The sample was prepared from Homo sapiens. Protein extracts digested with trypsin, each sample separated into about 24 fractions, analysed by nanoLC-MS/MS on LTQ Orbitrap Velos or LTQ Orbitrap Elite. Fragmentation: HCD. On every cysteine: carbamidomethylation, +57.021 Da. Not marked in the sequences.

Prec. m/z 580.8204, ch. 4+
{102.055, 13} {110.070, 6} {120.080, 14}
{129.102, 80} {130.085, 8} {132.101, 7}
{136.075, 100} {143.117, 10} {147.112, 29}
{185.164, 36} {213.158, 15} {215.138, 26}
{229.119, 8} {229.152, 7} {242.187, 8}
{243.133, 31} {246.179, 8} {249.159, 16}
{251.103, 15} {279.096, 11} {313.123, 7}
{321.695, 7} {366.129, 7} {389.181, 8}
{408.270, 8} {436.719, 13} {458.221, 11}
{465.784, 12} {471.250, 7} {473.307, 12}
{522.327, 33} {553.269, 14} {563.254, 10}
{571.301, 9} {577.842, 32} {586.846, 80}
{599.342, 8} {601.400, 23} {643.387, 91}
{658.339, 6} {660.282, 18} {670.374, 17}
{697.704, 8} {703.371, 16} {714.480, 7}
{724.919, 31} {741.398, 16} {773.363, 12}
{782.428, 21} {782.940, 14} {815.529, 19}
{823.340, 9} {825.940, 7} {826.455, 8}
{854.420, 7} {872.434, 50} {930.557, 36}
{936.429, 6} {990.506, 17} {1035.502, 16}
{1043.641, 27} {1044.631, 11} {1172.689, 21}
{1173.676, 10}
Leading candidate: VLKEEASDYLELDTIKNLVK 99%
Formula: C104H174N24O35
Intensity explained: 81%
Bonds covered: 16 of 19
Source protein: Endoplasmin (HSP90B1, P14625)
Position in protein: 250-269
Explained peaks:
  102.055 imm(E)
  129.102 y1-H2O
  130.085 y1-NH3
  136.075 imm(Y)
  147.112 y1
  185.164 a2
  213.158 b2
  215.138 int TI
  229.119 int LD
  229.152 y2-NH3
  242.187 int LK
  243.133 int LE
  246.179 y2
  251.103 int DY-CO
  279.096 int DY
  366.129 int SDY
  408.270 y7^2
  436.719 b8^2
  458.221 int KEEA
  465.784 y8^2
  473.307 y4
  522.327 y9^2
  577.842 y10-H2O^2
  586.846 y10^2
  599.342 b5
  601.400 y5
  643.387 y11^2
  670.374 b6
  703.371 y18^3
  714.480 y6
  724.919 y12^2
  782.428 y13^2
  815.529 y7
  825.940 y14^2
  854.420 b8-H2O
  872.434 b8
  930.557 y8
  990.506 y17^2
  1035.502 b9
  1043.641 y9
  1172.689 y10